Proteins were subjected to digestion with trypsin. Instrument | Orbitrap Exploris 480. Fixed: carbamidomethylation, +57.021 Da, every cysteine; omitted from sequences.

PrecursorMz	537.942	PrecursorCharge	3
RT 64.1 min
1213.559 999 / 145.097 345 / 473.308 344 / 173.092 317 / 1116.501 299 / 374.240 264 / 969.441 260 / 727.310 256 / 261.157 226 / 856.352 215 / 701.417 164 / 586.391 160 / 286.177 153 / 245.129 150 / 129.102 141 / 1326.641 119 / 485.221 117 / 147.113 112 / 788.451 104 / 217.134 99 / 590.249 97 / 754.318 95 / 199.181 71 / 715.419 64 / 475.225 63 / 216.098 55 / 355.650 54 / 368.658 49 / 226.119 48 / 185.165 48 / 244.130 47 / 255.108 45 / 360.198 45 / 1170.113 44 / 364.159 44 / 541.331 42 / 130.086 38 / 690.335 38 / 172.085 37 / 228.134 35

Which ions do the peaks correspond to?
  145.097 a2
  173.092 b2
  217.134 int(PF-CO)
  245.129 int(PF)
  286.177 b3
  360.198 y3
  364.159 y6++
  475.225 y4
  485.221 y8++
  590.249 y5
  727.310 y6
  856.352 y7
  969.441 y8
  1116.501 y9
  1213.559 y10
  1326.641 y11

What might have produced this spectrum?
1) TALIPFLEHDDANR	very strong, 99%